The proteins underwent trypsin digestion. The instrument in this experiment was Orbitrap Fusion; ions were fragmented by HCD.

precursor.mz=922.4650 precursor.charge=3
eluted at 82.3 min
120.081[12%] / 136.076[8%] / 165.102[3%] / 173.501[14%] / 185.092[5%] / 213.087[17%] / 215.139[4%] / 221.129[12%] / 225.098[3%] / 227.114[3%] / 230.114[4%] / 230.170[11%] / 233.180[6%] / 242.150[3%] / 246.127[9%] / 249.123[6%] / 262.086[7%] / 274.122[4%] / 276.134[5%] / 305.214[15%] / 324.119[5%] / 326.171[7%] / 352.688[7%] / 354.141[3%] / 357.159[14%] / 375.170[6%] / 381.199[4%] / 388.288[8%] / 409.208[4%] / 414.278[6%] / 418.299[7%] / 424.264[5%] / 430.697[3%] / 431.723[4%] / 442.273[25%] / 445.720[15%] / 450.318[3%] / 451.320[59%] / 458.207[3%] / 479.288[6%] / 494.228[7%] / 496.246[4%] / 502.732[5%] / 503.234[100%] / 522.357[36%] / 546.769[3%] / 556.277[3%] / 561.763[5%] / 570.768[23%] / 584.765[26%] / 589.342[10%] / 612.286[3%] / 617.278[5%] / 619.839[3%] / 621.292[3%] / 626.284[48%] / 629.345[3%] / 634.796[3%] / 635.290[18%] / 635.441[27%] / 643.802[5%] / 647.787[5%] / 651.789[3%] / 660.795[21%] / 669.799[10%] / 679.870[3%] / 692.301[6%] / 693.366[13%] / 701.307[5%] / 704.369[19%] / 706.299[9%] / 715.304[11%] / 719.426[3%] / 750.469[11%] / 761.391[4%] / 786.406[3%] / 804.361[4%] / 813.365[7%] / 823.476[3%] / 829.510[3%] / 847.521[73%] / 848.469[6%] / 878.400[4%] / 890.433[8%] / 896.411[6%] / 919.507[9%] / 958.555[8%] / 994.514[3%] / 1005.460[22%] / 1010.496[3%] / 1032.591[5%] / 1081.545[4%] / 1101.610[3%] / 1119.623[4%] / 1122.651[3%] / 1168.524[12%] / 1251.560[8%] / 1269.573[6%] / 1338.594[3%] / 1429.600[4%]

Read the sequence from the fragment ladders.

Since the precursor at m/z 922.4650 has charge 3+, its neutral mass is 2764.373 Da.

y ions in order from the C-terminus, measured from water plus a proton (19.018):
y1 451.320: +432.302 = K(+304.21)
y2 522.357: +71.037 = A
y3 635.441: +113.084 = L/I
y4 750.469: +115.028 = D
y5 847.521: +97.052 = P
y7 1122.651: +275.130 = a mass that would fit F + Q
The whole peptide (MH+) lies 1642.73 above the last y ion, matching an unresolved gap

Take a proton (1.007) as the start and read the b series from the N-terminus:
b1 442.273: +441.266 = H with the terminal +304.21
b2 589.342: +147.069 = F
b3 704.369: +115.027 = D
b4 761.391: +57.022 = G
b5 890.433: +129.042 = E
b6 1005.460: +115.027 = D
b7 1168.524: +163.064 = Y
b8 1269.573: +101.049 = T
b9 1429.600: +160.027 = C(+57.02)

Joining the ladders at b 1429.600 and y 1122.651: 214.14 = a mass that would fit L/I + T

So far the sequence reads (+304.21)-HFDGEDYTC(+57.02)(214.14 Da)(275.130 Da)PDLAK(+304.21), with masses in place of the unread parts. Read L as L or I.

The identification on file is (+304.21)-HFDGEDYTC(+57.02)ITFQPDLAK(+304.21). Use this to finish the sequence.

IT weighs 214.132, for the gap of 214.14.
FQ weighs 275.127, for the gap of 275.130.
The peptide's calculated mass is 2764.366 Da.

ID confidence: 99%
Peak identities:
F immonium: 120.08
Y immonium: 136.08
int PD-CO: 185.09
int PD: 213.09
int IT: 215.14
int TF-CO: 221.13
int C(+57.02)I-CO: 246.13
int TF: 249.12
int TC(+57.02): 262.09
int C(+57.02)I: 274.12
int FQ: 276.13
tag ion: 305.21
int PDL: 326.17
b3^2+: 352.69
int TC(+57.02)I-H2O: 357.16
int TC(+57.02)I: 375.17
b4^2+: 381.20
a1: 414.28
y5^2+: 424.26
b1: 442.27
b5^2+: 445.72
y1: 451.32
y6-H2O^2+: 479.29
b6-H2O^2+: 494.23
b6^2+: 503.23
y2: 522.36
b7^2+: 584.77
b2: 589.34
b8-H2O^2+: 626.28
b8^2+: 635.29
y3: 635.44
b3: 704.37
b9-H2O^2+: 706.30
b9^2+: 715.30
y4: 750.47
b4: 761.39
b11-H2O^2+: 813.37
y5-H2O: 829.51
y5: 847.52
b5: 890.43
y6-NH3: 958.56
b6: 1005.46
y7: 1122.65
b7: 1168.52
b8-H2O: 1251.56
b8: 1269.57
b9: 1429.60